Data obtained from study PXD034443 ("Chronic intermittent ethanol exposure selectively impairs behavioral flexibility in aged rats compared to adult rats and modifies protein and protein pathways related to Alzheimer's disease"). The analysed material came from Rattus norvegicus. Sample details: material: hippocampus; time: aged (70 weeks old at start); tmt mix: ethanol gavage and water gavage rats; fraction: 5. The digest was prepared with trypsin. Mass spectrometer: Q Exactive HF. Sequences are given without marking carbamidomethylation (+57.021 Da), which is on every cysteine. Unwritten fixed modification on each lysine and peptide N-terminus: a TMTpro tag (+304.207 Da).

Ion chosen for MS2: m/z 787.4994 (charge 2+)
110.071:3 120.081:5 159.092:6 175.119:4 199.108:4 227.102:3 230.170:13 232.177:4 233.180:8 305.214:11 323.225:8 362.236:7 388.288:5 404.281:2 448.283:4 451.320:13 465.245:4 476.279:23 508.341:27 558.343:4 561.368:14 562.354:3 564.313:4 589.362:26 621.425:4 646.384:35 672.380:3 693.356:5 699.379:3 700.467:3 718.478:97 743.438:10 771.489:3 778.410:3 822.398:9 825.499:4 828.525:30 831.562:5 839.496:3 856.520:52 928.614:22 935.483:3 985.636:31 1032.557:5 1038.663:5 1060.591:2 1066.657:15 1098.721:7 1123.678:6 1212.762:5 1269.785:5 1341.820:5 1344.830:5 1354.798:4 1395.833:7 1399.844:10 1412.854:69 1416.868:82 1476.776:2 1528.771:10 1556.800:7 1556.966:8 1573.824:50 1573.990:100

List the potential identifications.
GNLGPLPLGK
Posterior probability: 99%

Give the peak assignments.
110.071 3 unknown
120.081 5 unknown
159.092 6 unknown
175.119 4 unknown
199.108 4 unknown
227.102 3 unknown
230.170 13 unknown
232.177 4 unknown
233.180 8 unknown
305.214 11 cleaved tag
323.225 8 unknown
362.236 7 b(1)
388.288 5 unknown
404.281 2 unknown
448.283 4 a(2)
451.320 13 y(1)
465.245 4 unknown
476.279 23 b(2)
508.341 27 y(2)
558.343 4 unknown
561.368 14 a(3)
562.354 3 unknown
564.313 4 unknown
589.362 26 b(3)
621.425 4 y(3)
646.384 35 b(4)
672.380 3 unknown
693.356 5 unknown
699.379 3 unknown
700.467 3 y(4)-H2O
718.478 97 y(4)
743.438 10 b(5)
771.489 3 unknown
778.410 3 unknown
822.398 9 unknown
825.499 4 unknown
828.525 30 a(6)
831.562 5 y(5)
839.496 3 b(6)-NH3
856.520 52 b(6)
928.614 22 y(6)
935.483 3 unknown
985.636 31 y(7)
1032.557 5 unknown
1038.663 5 a(8)
1060.591 2 unknown
1066.657 15 b(8)
1098.721 7 y(8)
1123.678 6 b(9)
1212.762 5 y(9)
1269.785 5 unknown
1341.820 5 unknown
1344.830 5 unknown
1354.798 4 unknown
1395.833 7 unknown
1399.844 10 unknown
1412.854 69 unknown
1416.868 82 unknown
1476.776 2 unknown
1528.771 10 unknown
1556.800 7 unknown
1556.966 8 unknown
1573.824 50 unknown
1573.990 100 prec

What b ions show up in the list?
b1, b2, b3, b4, b5, b6, b8 and b9.